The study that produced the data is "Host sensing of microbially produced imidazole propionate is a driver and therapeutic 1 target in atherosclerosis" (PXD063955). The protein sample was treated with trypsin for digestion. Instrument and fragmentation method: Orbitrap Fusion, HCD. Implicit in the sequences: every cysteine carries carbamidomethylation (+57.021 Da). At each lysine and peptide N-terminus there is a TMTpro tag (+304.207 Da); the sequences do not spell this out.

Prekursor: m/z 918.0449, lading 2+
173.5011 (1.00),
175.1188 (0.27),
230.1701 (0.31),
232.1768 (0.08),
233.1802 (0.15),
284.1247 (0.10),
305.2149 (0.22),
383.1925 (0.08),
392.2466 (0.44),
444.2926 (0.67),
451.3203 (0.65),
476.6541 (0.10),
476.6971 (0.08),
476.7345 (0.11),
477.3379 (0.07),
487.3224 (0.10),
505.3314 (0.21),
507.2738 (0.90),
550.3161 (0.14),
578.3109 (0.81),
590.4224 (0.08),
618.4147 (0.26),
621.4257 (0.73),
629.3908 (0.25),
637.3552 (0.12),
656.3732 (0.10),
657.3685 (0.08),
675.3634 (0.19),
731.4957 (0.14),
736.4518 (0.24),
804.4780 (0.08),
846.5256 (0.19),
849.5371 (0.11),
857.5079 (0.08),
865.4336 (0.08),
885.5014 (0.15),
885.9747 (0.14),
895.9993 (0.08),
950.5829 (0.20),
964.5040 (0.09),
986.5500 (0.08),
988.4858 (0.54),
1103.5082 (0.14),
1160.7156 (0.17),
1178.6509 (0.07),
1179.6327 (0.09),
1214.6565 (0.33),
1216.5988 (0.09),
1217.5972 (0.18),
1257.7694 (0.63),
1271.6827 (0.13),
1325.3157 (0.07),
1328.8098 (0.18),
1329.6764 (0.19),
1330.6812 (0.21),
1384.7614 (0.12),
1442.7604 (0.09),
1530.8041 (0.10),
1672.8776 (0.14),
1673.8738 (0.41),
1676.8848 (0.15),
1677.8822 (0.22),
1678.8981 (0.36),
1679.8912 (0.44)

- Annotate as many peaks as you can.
  451.3203 y1 +K, 621.4257 y3 +GI, 736.4518 y4 +D, 849.5371 y5 +L, 950.5829 y6 +T, 1160.7156 y8 +PL, 1257.7694 y9 +P, 629.3908 y9++, 1328.8098 y10 +A, 392.2466 b1 +S, 507.2738 b2 +D, 578.3109 b3 +A, 675.3634 b4 +P, 885.5014 b6 +PL, 986.5500 b7 +T, 1214.6565 b9 +LD, 1271.6827 b10 +G, 1384.7614 b11 +I, 550.3161 a3, 857.5079 a6, 284.1247 int. DAP, 637.3552 int. PPLTLD, 305.2149 cleaved tag

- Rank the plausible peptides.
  {"SDAPPLTLDGIK": 0.99}

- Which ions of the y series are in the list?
  y1, y3, y4, y5, y6, y8, y9 and y10.